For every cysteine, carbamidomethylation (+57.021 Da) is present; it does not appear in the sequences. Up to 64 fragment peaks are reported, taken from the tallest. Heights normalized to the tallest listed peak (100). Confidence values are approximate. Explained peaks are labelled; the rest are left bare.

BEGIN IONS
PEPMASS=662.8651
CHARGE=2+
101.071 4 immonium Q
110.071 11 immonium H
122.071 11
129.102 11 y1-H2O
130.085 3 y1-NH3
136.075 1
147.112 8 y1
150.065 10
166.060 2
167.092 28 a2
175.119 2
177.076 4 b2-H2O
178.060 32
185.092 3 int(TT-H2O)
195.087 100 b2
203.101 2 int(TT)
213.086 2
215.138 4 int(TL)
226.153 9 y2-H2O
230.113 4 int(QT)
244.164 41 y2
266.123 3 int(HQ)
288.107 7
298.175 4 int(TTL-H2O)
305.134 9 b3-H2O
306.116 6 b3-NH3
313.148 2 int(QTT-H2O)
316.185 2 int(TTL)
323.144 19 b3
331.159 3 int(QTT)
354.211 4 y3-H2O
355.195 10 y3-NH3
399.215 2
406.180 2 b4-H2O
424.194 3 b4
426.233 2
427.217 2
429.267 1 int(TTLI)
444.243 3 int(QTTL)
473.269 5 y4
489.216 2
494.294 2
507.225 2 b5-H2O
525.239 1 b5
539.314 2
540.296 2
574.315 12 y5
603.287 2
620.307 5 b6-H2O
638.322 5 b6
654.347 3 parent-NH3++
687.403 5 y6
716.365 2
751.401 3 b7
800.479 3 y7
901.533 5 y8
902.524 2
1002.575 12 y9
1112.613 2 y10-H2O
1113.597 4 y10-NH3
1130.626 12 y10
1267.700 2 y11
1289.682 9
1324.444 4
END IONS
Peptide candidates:
1. GHQTTLITTQPK 99%
Chemical formula: C57H97N17O19
Calculated monoisotopic mass: 1323.7147 Da
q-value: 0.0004
Neutral mass: 1323.716 Da

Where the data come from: Digest: trypsin. These spectra were measured on Q Exactive. Fragments with a clear isotope pattern were recalculated as singly charged ions.